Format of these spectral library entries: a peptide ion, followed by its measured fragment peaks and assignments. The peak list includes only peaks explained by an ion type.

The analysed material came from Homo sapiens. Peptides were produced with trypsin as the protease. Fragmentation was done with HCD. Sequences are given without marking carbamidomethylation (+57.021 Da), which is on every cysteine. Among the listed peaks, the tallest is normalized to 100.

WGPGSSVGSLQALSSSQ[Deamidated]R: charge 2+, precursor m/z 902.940
155.08 9 int GP
159.09 7 imm(W)
159.11 22 int SV-CO
173.13 4 int SL-CO
175.12 11 y1
185.13 6 int AL
187.11 19 int SV
201.12 9 int SL
212.10 7 int GPG
224.10 7 int PGS-H2O
242.11 6 int PGS
242.15 4 int LQ
329.15 6 int PGSS
428.22 6 int PGSSV
467.20 6 b5-H2O
478.23 9 y4
565.26 21 y5
678.35 18 y6
749.38 23 y7
781.39 91 y16²⁺
809.90 8 y17²⁺
810.41 10 y17²⁺ isotope
877.44 34 y8
893.95 8 precursor-H2O²⁺
894.43 9 precursor-NH3²⁺
990.52 21 y9
1077.56 21 y10
1134.57 100 y11
1233.63 35 y12
1320.68 34 y13
1407.73 11 y14
1464.73 19 y15
ID confidence: fairly high

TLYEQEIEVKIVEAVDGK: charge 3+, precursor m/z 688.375
129.10 9 y1-H2O
136.08 17 imm(Y)
143.12 23 int AV-CO
147.11 3 y1
171.11 3 int AV
187.15 100 a2
197.13 5 b2-H2O
201.11 3 y4-NH3²⁺
204.14 9 y2
215.14 41 b2
258.11 2 int EQ
265.12 3 int YE-CO
293.12 6 int YE
319.16 5 y3
378.20 5 b3
421.17 2 int YEQ
489.27 3 y5
507.25 2 b4
529.32 2 y10²⁺
550.22 2 int YEQE
617.00 9 y16³⁺
618.32 4 y6
635.31 2 b5
650.39 2 y12²⁺
714.89 32 y13²⁺
717.39 4 y7
769.94 3 y14-H2O²⁺
770.43 5 y14-NH3²⁺
778.94 26 y14²⁺
834.45 2 y15-H2O²⁺
843.46 13 y15²⁺
924.99 55 y16²⁺
958.57 2 y9
1186.68 2 y11
ID confidence: high

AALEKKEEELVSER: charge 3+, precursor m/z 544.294
102.06 16 imm(E)
115.09 64 a2
143.08 42 b2
157.13 19 int AL-CO
158.09 3 y1-NH3
175.12 33 y1
185.13 16 int AL
215.14 14 int LE-CO
240.13 11 int EK-H2O
243.13 16 int LE
256.17 14 b3
257.20 3 int KK
258.15 3 int EK
302.18 3 y5²⁺
374.17 3 y3-NH3
391.19 81 y3
450.25 3 b8²⁺
490.26 100 y4
496.93 38 y12³⁺
514.77 7 b9²⁺
520.61 37 y13³⁺
538.29 8 precursor-H2O³⁺
538.63 14 precursor-H2O³⁺ isotope
559.79 19 y9²⁺
571.31 11 b10²⁺
603.35 51 y5
614.82 6 y10-H2O²⁺
615.32 7 y10-NH3²⁺
623.84 44 y10²⁺
679.35 29 y11-H2O²⁺
688.36 29 y11²⁺
714.38 4 y6-H2O
732.39 27 y6
735.89 9 y12-H2O²⁺
744.90 69 y12²⁺
771.41 3 y13-H2O²⁺
780.42 13 y13²⁺
861.42 13 y7
990.48 24 y8
1118.57 21 y9
ID confidence: high